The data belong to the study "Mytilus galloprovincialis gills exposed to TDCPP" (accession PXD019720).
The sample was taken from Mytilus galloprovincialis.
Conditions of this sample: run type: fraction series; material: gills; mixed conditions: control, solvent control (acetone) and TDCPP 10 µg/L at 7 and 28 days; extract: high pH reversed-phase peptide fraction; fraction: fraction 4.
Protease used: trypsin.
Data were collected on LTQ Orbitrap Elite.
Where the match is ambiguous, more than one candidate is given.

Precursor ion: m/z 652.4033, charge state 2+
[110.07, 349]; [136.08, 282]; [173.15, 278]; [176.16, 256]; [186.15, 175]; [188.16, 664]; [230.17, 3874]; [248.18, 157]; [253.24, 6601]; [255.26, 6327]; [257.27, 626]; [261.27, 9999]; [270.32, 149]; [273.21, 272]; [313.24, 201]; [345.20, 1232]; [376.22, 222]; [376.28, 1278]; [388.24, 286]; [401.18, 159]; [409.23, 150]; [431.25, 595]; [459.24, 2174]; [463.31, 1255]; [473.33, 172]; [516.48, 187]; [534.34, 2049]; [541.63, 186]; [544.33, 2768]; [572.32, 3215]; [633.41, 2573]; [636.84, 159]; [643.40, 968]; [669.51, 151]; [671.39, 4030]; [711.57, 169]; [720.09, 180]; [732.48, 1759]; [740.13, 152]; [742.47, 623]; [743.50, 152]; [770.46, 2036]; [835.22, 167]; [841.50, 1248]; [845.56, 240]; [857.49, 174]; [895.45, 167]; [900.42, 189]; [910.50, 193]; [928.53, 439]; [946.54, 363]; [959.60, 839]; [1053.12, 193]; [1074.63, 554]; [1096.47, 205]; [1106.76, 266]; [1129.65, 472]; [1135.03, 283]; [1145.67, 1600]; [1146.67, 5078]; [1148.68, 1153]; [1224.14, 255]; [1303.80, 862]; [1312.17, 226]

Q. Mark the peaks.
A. 671.39: b4, 230.17: intact tag, 572.32: b3, 544.33: a3, 633.41: y4, 459.24: b2, 534.34: y3, 770.46: b5, 732.48: y5, 376.28: y1, 463.31: y2, 841.50: b6, 345.20: b1, 643.40: p-H2O++, 1303.80: p, 959.60: y7, 742.47: a5, 431.25: a2, 928.53: b7, 845.56: y6

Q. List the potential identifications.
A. [+229.1629]-DNIVVASK[+229.1629] (very strong, 99%)

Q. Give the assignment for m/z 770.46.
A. The ion at m/z 770.46 is b5, corresponding to the first 5 residues (DNIVV), charge 1+.

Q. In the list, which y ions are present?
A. y1, y2, y3, y4, y5, y6 and y7.